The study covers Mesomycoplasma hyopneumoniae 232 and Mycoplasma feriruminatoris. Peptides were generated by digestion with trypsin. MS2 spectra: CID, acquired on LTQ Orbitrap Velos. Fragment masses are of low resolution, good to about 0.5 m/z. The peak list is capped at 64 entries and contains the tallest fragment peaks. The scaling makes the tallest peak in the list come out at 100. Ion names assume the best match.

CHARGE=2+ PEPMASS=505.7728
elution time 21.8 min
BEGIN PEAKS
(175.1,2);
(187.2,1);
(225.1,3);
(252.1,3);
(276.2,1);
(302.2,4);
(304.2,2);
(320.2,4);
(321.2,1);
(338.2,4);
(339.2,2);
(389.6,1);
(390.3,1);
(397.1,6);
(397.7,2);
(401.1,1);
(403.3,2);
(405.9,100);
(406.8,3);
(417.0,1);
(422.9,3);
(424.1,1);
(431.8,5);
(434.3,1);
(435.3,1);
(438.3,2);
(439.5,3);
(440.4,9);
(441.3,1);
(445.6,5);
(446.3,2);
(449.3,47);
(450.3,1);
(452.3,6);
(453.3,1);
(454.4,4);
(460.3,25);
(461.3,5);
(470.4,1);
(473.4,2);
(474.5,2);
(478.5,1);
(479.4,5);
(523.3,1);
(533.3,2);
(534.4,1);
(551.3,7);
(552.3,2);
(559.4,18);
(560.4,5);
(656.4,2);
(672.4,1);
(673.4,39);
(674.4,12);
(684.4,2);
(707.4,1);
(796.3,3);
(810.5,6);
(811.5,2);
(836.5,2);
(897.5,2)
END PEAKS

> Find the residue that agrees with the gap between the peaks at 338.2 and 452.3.
The gap equals 114.1 and corresponds to asparagine (N), which has a residue mass of 114.0.

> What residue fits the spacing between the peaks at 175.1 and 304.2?
Subtraction gives 129.1, which matches the residue mass of glutamate (E) (129.0).

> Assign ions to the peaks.
175.1 (y1), 304.2 (y2), 320.2 (b3-H2O), 338.2 (b3), 405.9 (y7²⁺), 440.4 (y8-H2O²⁺), 449.3 (y8²⁺), 452.3 (b4), 453.3 (b4 isotope), 460.3 (y4), 461.3 (y4 isotope), 551.3 (b5), 552.3 (b5 isotope), 559.4 (y5), 560.4 (y5 isotope), 656.4 (y6-NH3), 673.4 (y6), 674.4 (y6 isotope), 810.5 (y7), 811.5 (y7 isotope), 897.5 (y8)

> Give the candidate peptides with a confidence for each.
ISHNVGVER
Confidence in the match: almost certain, 99%

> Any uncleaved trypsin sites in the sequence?
None.

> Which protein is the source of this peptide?
Large ribosomal subunit protein bL19 (rplS, Q601V5, Mesomycoplasma hyopneumoniae), residues 64 to 72.

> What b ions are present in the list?
b3, b4 and b5.

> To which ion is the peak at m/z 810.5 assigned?
The peak at m/z 810.5 is y7: the last 7 residues (HNVGVER), charge 1+.